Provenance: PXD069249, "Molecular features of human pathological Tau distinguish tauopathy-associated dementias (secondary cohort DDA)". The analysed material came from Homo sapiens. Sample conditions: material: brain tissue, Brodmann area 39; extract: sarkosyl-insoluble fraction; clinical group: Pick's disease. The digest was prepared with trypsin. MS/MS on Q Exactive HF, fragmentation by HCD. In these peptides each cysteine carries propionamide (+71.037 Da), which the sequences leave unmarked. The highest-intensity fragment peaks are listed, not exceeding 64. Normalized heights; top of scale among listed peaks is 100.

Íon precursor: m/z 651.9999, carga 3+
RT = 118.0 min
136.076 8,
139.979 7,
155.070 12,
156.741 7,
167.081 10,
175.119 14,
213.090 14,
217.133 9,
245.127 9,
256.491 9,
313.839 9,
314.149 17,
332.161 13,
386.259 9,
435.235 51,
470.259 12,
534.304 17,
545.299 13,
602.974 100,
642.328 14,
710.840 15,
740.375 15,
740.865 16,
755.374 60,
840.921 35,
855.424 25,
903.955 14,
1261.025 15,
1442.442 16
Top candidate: FPSLPILSPALMDVPYR with a calcium ion in place of two protons (+37.947 Da) (unlocalised) - low, 40%
Neutral mass: 1952.978 Da
Ion assignments:
136.076: immonium Y
175.119: y1
217.133: a2
245.127: b2
314.149: b3-H2O
332.161: b3
435.235: y3
534.304: y4
602.974: y16³⁺
755.374: y13²⁺
855.424: y15²⁺
903.955: y16²⁺